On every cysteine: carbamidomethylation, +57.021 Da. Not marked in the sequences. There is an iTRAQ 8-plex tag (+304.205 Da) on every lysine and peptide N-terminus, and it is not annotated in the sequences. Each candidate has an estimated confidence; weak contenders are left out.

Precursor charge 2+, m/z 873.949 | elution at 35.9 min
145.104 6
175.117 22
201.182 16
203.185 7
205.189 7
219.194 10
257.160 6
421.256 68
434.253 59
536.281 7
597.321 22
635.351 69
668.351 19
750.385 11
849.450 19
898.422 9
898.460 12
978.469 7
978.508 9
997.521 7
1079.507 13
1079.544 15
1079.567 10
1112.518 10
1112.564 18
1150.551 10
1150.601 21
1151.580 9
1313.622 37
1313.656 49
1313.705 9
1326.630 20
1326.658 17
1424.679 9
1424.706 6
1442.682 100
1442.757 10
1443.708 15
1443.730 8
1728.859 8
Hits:
#1 EYATEVDVDFVR, probability 99%
Modifications: only the fixed ones
Chemical formula: C71[13C]7H119N18[15N]O26
Explained intensity: 51%
Cleavages seen: 10 of 11
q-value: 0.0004
Fragment ions:
175.117  y1
421.256  y3
536.281  y4
635.351  y5
750.385  y6
849.450  y7
978.508  y8
1079.544  y9
1313.622  y11
434.253  b1
597.321  b2
668.351  b3
898.460  b5
997.521  b6
1326.630  b9
257.160  y2-NH3

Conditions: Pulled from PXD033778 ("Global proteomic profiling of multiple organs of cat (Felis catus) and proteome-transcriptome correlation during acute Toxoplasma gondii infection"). The sample was sourced from Felis catus. Sample conditions: time: 7 days post-infection. Proteolysis: trypsin. Acquisition instrument: TripleTOF 5600.